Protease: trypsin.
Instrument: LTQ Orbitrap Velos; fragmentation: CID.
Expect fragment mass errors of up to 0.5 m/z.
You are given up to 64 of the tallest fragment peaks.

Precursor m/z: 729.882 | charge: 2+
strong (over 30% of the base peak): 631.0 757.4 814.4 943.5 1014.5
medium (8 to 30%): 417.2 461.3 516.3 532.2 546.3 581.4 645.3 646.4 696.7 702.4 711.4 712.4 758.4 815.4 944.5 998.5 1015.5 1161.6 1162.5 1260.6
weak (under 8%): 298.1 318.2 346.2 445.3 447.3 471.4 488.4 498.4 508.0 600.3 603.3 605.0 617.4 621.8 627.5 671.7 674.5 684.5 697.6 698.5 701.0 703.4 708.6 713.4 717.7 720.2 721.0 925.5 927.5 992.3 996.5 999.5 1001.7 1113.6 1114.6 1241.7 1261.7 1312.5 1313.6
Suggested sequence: VVVFAEGPQADQAK (confidence 99%)
Modified residues: none
Matched intensity: 80%
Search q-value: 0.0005
Measured neutral mass: 1457.749 Da
Peaks accounted for:
298.1 b3
346.2 y3
445.3 b4
461.3 y4
488.4 a5
498.4 b5-H2O
516.3 b5
532.2 y5
581.4 y11++
617.4 a6
627.5 b6-H2O
631.0 y12++
645.3 b6
646.4 b6 13C
674.5 a7
702.4 b7
703.4 b7 13C
721.0 prec-H2O++
757.4 y7
758.4 y7 13C
814.4 y8
815.4 y8 13C
925.5 y9-H2O
927.5 b9
943.5 y9
944.5 y9 13C
996.5 y10-H2O
998.5 b10
999.5 b10 13C
1014.5 y10
1015.5 y10 13C
1113.6 b11
1114.6 b11 13C
1161.6 y11
1162.5 y11 13C
1241.7 b12
1260.6 y12
1261.7 y12 13C
1312.5 b13
1313.6 b13 13C